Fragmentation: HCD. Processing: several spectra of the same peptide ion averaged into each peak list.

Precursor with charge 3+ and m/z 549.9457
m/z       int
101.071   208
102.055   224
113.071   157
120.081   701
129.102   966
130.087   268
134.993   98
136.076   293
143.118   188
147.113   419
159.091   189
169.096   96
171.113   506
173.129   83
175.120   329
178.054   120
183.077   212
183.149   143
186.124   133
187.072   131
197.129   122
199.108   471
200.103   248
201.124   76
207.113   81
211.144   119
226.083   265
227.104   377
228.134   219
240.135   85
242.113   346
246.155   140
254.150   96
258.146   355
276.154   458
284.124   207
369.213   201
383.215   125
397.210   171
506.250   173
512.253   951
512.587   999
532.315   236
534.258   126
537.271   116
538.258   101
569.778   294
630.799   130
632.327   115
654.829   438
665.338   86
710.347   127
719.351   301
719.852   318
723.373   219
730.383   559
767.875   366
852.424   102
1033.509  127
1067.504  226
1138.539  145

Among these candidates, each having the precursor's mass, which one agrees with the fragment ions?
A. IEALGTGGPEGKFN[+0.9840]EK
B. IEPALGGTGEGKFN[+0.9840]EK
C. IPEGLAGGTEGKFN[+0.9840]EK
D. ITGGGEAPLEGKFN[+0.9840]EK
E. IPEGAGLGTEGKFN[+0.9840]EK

Answer: C

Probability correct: 99%
Assigned peaks: 147.11 -> y_1, 276.15 -> y_2, 538.26 -> y_4, 723.37 -> y_6, 852.42 -> y_7, 1067.50 -> y_10, 534.26 -> y_10++, 1138.54 -> y_11, 569.78 -> y_11++, 654.83 -> y_13++, 719.35 -> y_14++, 767.88 -> y_15++, 512.25 -> y_15+++, 211.14 -> b_2, 397.21 -> b_4, 129.10 -> y_1-H2O, 130.09 -> y_1-NH3, 258.15 -> y_2-H2O, 710.35 -> y_14-H2O++, 183.15 -> a_2, 369.21 -> a_4, 284.12 -> internal-PEG, 102.06 -> imm. E, 120.08 -> imm. F, 512.59 -> y_15+++ isotope, 719.85 -> y_14++ isotope